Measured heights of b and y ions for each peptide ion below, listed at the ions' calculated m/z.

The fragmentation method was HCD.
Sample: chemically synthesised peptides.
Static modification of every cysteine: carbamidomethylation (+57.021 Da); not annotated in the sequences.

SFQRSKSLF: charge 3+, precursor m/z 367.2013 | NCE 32
166.086:100.0 y1
235.108:8.7 b2
279.170:5.9 y2
367.701:12.2 b6 2+
433.248:16.6 y7 2+
506.782:7.0 y8 2+
519.267:5.0 b4
606.299:2.2 b5
734.394:12.8 b6
737.430:2.4 y6
821.426:1.1 b7
865.489:3.0 y7

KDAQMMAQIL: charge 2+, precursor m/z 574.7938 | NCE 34
132.102:100.0 y1
244.129:13.3 b2
245.186:49.7 y2
315.166:6.5 b3
353.157:12.8 b6 2+
388.675:13.1 b7 2+
452.704:3.0 b8 2+
574.265:38.0 b5
705.306:40.0 b6
776.343:30.5 b7
904.402:71.7 b8
1017.486:10.5 b9

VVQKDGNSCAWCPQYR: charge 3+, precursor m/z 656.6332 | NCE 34
175.119:13.6 y1
199.144:20.6 b2
282.150:9.3 y4 2+
327.203:5.4 b3
338.182:7.9 y2
362.166:3.0 y5 2+
414.714:1.2 b8 2+
466.241:5.3 y3
530.248:1.2 b10 2+
563.294:100.0 y4
570.325:2.6 b5
703.303:1.3 b12 2+
723.324:68.4 y5
741.389:4.2 b7
821.348:3.8 y13 2+
828.421:3.3 b8
885.378:1.9 y14 2+
909.404:48.9 y6
934.912:1.4 y15 2+
980.441:27.6 y7
988.452:1.6 b9
1059.489:7.4 b10
1140.471:4.8 y8
1227.503:3.3 y9
1245.568:1.5 b11
1341.546:1.1 y10
1398.568:2.7 y11
1513.595:4.3 y12

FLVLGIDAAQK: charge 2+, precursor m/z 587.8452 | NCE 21
147.113:6.7 y1
261.160:85.0 b2
346.208:2.4 y3
360.228:65.5 b3
417.246:7.9 y4
457.769:26.5 y9 2+
473.312:22.2 b4
530.334:5.7 b5
532.273:12.9 y5
643.418:4.0 b6
645.357:12.3 y6
702.378:100.0 y7
758.445:3.3 b7
815.462:77.6 y8
914.531:64.4 y9
1027.615:1.8 y10
1028.578:1.8 b10

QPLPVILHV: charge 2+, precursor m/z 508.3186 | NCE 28
118.086:1.4 y1
226.119:1.4 b2
255.145:37.3 y2
339.221:100.0 y6 2+
368.229:16.5 y3
395.763:9.6 y7 2+
444.289:1.3 y8 2+
449.779:9.0 b8 2+
481.313:28.8 y4
580.382:12.1 y5
677.434:61.2 y6
761.492:0.8 b7
790.519:16.1 y7
887.571:1.3 y8
898.551:0.7 b8

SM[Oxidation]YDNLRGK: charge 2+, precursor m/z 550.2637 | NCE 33
147.113:8.1 y1
204.134:3.4 y2
235.075:22.4 b2
360.235:4.1 y3
433.230:15.1 y7 2+
473.319:5.5 y4
506.748:4.3 y8 2+
587.362:22.4 y5
702.389:34.1 y6
865.453:100.0 y7

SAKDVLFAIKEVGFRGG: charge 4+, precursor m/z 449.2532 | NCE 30
133.061:2.7 y2
159.076:4.0 b2
218.619:2.0 y4 2+
247.130:2.1 y5 2+
287.171:5.4 b3
289.162:6.0 y3
381.213:1.1 b7 2+
394.221:3.2 y11 3+
402.198:28.2 b4
425.233:60.5 y8 2+
436.230:9.8 y4
473.274:14.6 b9 2+
481.775:31.9 y9 2+
493.252:56.4 y5
501.267:100.0 b5
503.280:3.3 y14 3+
517.293:58.4 y10 2+
545.979:1.5 y15 3+
590.827:97.9 y11 2+
592.320:47.4 y6
601.843:2.8 b11 2+
614.351:43.4 b6
647.369:2.0 y12 2+
721.363:81.1 y7
761.419:3.4 b7
832.456:3.4 b8
849.458:45.3 y8
945.540:1.9 b9
962.542:8.7 y9
1033.579:1.8 y10

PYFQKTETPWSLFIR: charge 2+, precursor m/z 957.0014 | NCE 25
175.119:17.5 y1
261.123:25.5 b2
288.203:6.1 y2
408.192:23.5 b3
435.271:20.0 y3
536.250:51.1 b4
548.355:5.6 y4
635.388:10.2 y5
664.345:72.0 b5
689.380:9.3 y11 2+
753.409:13.2 y12 2+
765.393:20.4 b6
826.943:80.7 y13 2+
894.436:38.8 b7
908.475:20.2 y14 2+
918.520:93.6 y7
995.483:51.1 b8
1019.567:58.6 y8
1148.610:42.7 y9
1249.658:100.0 y10
1377.753:31.2 y11
1505.811:9.2 y12
1652.880:2.1 y13

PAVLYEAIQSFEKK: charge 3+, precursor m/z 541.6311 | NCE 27
147.113:10.6 y1
169.097:60.5 b2
268.166:35.1 b3
275.208:25.7 y2
276.163:1.0 y4 2+
319.679:7.1 y5 2+
381.250:21.8 b4
383.708:18.5 y6 2+
404.250:4.8 y3
440.250:20.1 y7 2+
475.769:21.5 y8 2+
540.290:10.7 y9 2+
544.313:18.0 b5
551.319:14.2 y4
621.822:37.1 y10 2+
638.351:56.4 y5
673.356:34.7 b6
678.364:58.1 y11 2+
727.898:100.0 y12 2+
744.393:69.0 b7
763.417:70.5 y13 2+
766.409:58.6 y6
857.477:8.9 b8
879.493:12.0 y7
950.531:9.2 y8
985.535:1.7 b9
1079.573:5.5 y9
1242.636:4.0 y10
1348.678:0.8 b12

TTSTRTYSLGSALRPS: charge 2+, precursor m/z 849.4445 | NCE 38
203.103:100.0 y2
359.204:13.5 y3
547.283:17.4 b5
687.378:39.8 y7
748.397:52.0 y14 2+
796.923:10.5 b15 2+
798.921:9.0 y15 2+
800.462:18.4 y8
887.495:44.6 y9
898.427:8.6 b8
1050.558:46.3 y10
1151.605:57.2 y11
1155.564:16.8 b11
1226.601:20.9 b12
1339.685:13.9 b13